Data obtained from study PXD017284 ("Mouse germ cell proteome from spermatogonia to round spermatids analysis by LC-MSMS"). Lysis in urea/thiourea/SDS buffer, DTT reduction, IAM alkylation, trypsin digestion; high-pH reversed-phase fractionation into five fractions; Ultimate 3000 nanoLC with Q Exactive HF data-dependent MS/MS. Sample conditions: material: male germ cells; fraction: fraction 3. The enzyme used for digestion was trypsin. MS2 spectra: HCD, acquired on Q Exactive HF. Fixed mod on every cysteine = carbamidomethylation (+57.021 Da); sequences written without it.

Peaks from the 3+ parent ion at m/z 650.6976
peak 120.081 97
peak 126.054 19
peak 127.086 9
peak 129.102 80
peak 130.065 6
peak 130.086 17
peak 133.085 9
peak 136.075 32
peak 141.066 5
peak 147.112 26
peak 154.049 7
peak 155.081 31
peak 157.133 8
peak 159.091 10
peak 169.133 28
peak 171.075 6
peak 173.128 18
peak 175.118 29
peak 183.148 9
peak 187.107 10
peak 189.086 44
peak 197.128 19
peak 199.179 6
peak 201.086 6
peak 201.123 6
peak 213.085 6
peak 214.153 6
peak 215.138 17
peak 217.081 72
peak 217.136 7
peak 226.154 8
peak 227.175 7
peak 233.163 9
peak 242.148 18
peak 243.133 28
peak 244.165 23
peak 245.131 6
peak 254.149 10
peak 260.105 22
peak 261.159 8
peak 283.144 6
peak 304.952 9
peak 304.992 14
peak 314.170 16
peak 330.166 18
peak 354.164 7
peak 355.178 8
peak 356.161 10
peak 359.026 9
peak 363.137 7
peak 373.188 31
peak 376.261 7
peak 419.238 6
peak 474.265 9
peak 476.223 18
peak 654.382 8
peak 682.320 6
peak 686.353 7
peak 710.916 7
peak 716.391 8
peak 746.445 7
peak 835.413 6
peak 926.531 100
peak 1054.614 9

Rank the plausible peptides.
SELEALGPVKPILEELGR
Confidence in the match: secure
Close rivals: none in contention

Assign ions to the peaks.
175.118,y1
189.086,a2
217.081,b2
242.148,int. ALG
254.149,int. GPV
314.170,int. LEA
330.166,b3
474.265,y4
654.382,y12++
710.916,y13++
716.391,y6
746.445,y14++
926.531,y8
1054.614,y9